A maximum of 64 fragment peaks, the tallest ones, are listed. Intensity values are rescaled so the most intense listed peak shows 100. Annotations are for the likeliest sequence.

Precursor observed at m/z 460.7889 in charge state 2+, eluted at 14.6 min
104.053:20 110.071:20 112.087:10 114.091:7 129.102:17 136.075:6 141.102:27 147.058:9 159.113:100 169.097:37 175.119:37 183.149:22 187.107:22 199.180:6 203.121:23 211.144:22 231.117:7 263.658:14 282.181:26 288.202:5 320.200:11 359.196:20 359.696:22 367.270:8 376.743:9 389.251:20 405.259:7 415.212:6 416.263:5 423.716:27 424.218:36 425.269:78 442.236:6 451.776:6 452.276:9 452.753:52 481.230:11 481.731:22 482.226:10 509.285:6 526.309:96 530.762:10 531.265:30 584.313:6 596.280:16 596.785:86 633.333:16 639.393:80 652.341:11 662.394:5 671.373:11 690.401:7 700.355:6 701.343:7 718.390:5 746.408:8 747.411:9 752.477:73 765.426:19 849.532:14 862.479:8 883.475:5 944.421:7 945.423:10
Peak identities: 526.309 (y4), 639.393 (y5), 425.269 (y7++), 752.477 (y6), 169.097 (b2), 175.119 (y1), 141.102 (a2), 282.181 (b3), 183.149 (int PL-CO), 211.144 (int PL), 110.071 (imm. H), 389.251 (y3), 263.658 (y4++), 849.532 (y7), 320.200 (y5++), 112.087 (imm. R-NH3), 452.276 (precursor-NH3++), 376.743 (y6++), 509.285 (y4-NH3), 288.202 (y2), 416.263 (y7-H2O++)
Likeliest peptide: APLIHTIR
Chance of being right: 99%
Bond coverage: 7 of 7
From protein: 1-deoxy-D-xylulose-5-phosphate synthase (dxs, B2UMV1)
Position in protein: 93-100

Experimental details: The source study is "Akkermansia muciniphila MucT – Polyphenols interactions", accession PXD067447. The biological source of the sample is Akkermansia muciniphila ATCC BAA-835. Recorded for this sample: strain: MucT (ATCC BAA-835); material: cells; medium: basal medium; treatment: vehicle control; time: 21 h. Proteins were cut into peptides with trypsin. Instrument: Orbitrap Exploris 480 (fragmentation by HCD).